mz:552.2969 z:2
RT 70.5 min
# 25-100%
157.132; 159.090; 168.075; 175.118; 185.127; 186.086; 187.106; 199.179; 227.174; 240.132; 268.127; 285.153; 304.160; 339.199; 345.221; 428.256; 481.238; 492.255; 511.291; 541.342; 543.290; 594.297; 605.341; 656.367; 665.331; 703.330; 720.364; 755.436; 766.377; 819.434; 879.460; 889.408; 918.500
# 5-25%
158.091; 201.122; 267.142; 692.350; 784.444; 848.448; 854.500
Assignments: 158.091 -> a2, 168.075 -> b2-H2O, 175.118 -> y1, 186.086 -> b2, 267.142 -> b3-H2O, 268.127 -> b3-NH3, 285.153 -> b3, 345.221 -> y3, 428.256 -> y4-CH4SO, 481.238 -> b5-H2O, 492.255 -> y4, 541.342 -> y5-CH4SO, 543.290 -> prec-H2O^2+, 605.341 -> y5, 656.367 -> y6-CH4SO, 720.364 -> y6, 755.436 -> y7-CH4SO, 819.434 -> y7, 854.500 -> y8-CH4SO, 918.500 -> y8
Putative peptide: QGVVDLM[Oxidation]GLR (0.99)
Modifications: oxidation on M7; Calculated mass: 1102.5805 Da; Mass error: -1.1 ppm; Bonds covered: 7 of 9; Order taken from the database: Q1-G2, G8-L9

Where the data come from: The enzyme used for digestion was trypsin. Which instrument? Q Exactive.